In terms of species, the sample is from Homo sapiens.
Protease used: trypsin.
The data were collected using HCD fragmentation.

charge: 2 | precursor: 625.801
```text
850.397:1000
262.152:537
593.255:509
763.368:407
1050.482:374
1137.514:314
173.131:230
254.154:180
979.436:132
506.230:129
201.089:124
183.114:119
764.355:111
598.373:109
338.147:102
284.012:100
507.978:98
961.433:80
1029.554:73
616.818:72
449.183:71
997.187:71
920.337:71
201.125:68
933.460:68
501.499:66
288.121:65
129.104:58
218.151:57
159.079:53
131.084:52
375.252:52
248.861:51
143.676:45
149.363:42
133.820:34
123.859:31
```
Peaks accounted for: 262.152: y2 +SR; 506.230: y4 +ED; 593.255: y5 +S; 763.368: y7 +GL; 850.397: y8 +S; 979.436: y9 +E; 1050.482: y10 +A; 1137.514: y11 +S; 201.125: b2 +LS; 961.433: y9-H2O; 183.114: b2-H2O; 254.154: b3-H2O; 173.131: a2; 131.084: internal SA-CO; 159.079: internal SA; 201.089: internal AE; 288.121: internal SAE
Call: LSAESGLSEDSR (very strong, 99%)
Elemental formula: C49H83N15O23
Matched intensity: 76%
Precursor neutral mass: 1249.587 Da
Stretches of unproven order: G6-L7, E9-D10, S11-R12